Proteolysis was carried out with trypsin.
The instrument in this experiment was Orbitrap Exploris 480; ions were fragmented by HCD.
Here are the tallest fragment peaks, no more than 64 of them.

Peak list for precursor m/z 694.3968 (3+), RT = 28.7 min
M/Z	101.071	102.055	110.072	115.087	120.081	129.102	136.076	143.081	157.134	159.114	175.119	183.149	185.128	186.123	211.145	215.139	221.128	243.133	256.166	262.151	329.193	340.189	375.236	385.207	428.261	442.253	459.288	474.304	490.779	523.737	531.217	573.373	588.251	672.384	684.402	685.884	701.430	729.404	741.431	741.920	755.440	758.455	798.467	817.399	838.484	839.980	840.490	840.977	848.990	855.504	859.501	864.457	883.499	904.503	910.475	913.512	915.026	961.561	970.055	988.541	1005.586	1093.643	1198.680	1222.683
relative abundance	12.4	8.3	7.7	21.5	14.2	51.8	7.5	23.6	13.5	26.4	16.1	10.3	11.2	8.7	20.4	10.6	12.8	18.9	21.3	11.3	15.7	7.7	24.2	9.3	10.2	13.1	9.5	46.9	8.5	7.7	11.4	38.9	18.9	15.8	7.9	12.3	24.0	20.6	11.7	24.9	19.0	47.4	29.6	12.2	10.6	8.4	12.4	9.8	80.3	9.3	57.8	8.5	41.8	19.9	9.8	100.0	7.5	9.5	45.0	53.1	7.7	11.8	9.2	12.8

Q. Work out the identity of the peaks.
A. 175.12 (y(1)); 262.15 (y(2)); 375.24 (y(3)); 474.30 (y(4)); 573.37 (y(5)); 701.43 (y(6)); 758.46 (y(7)); 859.50 (y(8)); 988.54 (y(9)); 1198.68 (y(11)); 741.92 (y(13)²⁺); 798.47 (y(14)²⁺); 848.99 (y(15)²⁺); 913.51 (y(16)²⁺); 970.06 (y(17)²⁺); 143.08 (b(2)); 256.17 (b(3)); 385.21 (b(4)); 755.44 (b(7)); 883.50 (b(8)); 442.25 (b(8)²⁺); 490.78 (b(9)²⁺); 1093.64 (b(10)); 1222.68 (b(11)); 684.40 (y(6)-NH3); 741.43 (y(7)-NH3); 839.98 (y(15)-H2O²⁺); 904.50 (y(16)-H2O²⁺); 115.09 (a(2)); 855.50 (a(8)); 157.13 (AL-CO internal); 183.15 (PL-CO internal); 185.13 (AL internal); 211.15 (PL internal); 215.14 (TL internal); 243.13 (LE internal); 340.19 (PLE internal); 101.07 (Q immonium); 102.06 (E immonium)

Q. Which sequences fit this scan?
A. AALETLRQPLETGQVVISR
Confidence: 0.99
Probable second peptide in the scan: SVTGKPIKFSGEGEKLDQFGPFVPGR (4+, m/z 695.12): 329.19 (y(3)); 428.26 (y(4)); 672.38 (y(6)); 729.40 (y(7))